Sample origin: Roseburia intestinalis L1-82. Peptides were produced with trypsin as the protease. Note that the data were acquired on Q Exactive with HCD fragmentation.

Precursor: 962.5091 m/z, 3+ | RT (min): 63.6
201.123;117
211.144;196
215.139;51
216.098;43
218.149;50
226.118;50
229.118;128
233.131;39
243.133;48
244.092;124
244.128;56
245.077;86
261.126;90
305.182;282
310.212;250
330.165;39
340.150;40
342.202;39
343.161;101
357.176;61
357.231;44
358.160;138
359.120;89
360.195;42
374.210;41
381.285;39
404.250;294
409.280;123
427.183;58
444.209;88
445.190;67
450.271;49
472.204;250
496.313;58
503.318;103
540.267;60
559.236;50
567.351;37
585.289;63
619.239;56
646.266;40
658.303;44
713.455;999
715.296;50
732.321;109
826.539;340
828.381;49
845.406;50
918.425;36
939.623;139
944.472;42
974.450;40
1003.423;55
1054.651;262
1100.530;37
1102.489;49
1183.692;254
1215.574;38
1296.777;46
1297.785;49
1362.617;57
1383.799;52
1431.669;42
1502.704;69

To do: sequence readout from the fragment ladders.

From precursor m/z 962.5091 and charge 3+, the neutral mass comes to 2884.505 Da.

The y ions, taken from the C-terminus, build up from water plus a proton (19.018):
y2 218.149: +199.131 = possibly A + K (order not shown)
y3 305.182: +87.033 = S
y4 404.250: +99.068 = V
y5 503.318: +99.068 = V
y7 713.455: +210.137 = possibly L/I + P (order not shown)
y8 826.539: +113.084 = L/I
y9 939.623: +113.084 = L/I
y10 1054.651: +115.028 = D
y11 1183.692: +129.041 = E
y12 1296.777: +113.085 = L/I
y13 1383.799: +87.022 = S
Remainder from the last y ion to MH+: 1501.71 = an open gap

b ladder, starting at 1.007 for a proton, read from the N-terminus:
b2 229.118: +228.111 = possibly D + L/I, or E + V, or M + P (order not shown)
b3 343.161: +114.043 = N
b4 472.204: +129.043 = E
b5 585.289: +113.085 = L/I
b6 732.321: +147.032 = M(+15.99)
b7 845.406: +113.085 = L/I
b8 944.472: +99.066 = V
b ion 1431.669: +487.197 = an open gap
b ion 1502.704: +71.035 = A

Reading, N- to C-terminus: (228.111 Da)NELM[Oxidation]LV(487.197 Da)ASLEDLL(210.137 Da)VVS(199.131 Da) (unresolved stretches are given as masses). Read L as L or I.

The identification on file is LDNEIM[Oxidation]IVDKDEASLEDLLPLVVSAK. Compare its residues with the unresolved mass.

Gap 228.111 -> LD (228.111)
Gap 487.197 -> DKDE (487.191)
Gap 210.137 -> PL (210.137)
Gap 199.131 -> AK (199.132)
Total: 2884.499 Da calculated, 2884.505 Da from the precursor.

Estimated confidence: 99%
Fragment annotation: 201.123 = a_2, 211.144 = internal LP, 215.139 = internal EI-CO, 216.098 = internal NE-CO, 218.149 = y_2, 229.118 = b_2, 233.131 = internal IM[Oxidation]-CO, 243.133 = internal EI, 244.092 = internal NE, 244.128 = internal DK, 245.077 = internal DE, 261.126 = internal IM[Oxidation], 305.182 = y_3, 310.212 = internal PLV, 330.165 = internal SLE, 340.150 = internal LED-H2O, 342.202 = internal DLL, 343.161 = b_3, 357.176 = internal NEI, 357.231 = y_7++, 358.160 = internal LED, 359.120 = internal DNE, 360.195 = internal M[Oxidation]IV, 374.210 = internal IM[Oxidation]I, 404.250 = y_4, 409.280 = internal PLVV, 444.209 = a_4, 445.190 = internal SLED, 472.204 = b_4, 496.313 = internal PLVVS, 503.318 = y_5, 567.351 = internal PLVVSA, 585.289 = b_5, 713.455 = y_7, 715.296 = b_6-NH3, 732.321 = b_6, 826.539 = y_8, 828.381 = b_7-NH3, 845.406 = b_7, 939.623 = y_9, 944.472 = b_8, 1054.651 = y_10, 1183.692 = y_11, 1296.777 = y_12, 1297.785 = y_12 isotope, 1383.799 = y_13, 1431.669 = b_12, 1502.704 = b_13